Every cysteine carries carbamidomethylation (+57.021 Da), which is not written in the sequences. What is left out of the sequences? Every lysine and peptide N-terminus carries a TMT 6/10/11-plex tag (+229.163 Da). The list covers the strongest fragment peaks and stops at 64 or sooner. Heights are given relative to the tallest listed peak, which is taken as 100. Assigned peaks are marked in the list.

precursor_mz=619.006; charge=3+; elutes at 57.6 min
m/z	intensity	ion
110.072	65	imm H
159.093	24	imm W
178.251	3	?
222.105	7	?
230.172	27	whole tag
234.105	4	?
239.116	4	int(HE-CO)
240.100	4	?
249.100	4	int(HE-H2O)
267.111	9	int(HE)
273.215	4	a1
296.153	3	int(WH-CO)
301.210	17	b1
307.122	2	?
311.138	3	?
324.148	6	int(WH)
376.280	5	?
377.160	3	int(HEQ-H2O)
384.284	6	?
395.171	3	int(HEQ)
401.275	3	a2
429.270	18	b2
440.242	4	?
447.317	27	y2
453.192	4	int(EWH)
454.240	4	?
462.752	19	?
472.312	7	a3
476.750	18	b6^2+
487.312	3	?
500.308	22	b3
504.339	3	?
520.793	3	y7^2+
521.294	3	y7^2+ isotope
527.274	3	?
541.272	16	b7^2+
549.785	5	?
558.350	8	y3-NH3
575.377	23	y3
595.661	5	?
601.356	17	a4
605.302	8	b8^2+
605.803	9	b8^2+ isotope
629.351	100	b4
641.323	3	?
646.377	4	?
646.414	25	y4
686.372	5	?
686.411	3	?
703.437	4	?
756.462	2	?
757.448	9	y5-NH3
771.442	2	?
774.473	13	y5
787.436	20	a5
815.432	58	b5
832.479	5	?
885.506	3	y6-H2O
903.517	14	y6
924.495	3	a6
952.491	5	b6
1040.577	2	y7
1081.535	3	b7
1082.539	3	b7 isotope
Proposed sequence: AQAEWHEQAQKA [0.99]
Modifications: only the fixed ones | Chemical formula: C76[13C]8H129N21[15N]2O24 | Calculated monoisotopic mass: 1853.9790 Da | Matched intensity: 85% | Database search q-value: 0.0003 | Termini: one end was not made by the enzyme | Order not shown by the fragments: K11-A12

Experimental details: Organism of origin: Desulfitobacterium hafniense DCB-2. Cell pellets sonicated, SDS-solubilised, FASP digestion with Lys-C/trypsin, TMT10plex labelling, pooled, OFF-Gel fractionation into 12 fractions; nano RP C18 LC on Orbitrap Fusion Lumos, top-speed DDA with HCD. The proteins were cleaved with trypsin. Tandem mass spectra were obtained on Orbitrap Fusion Lumos by means of HCD fragmentation.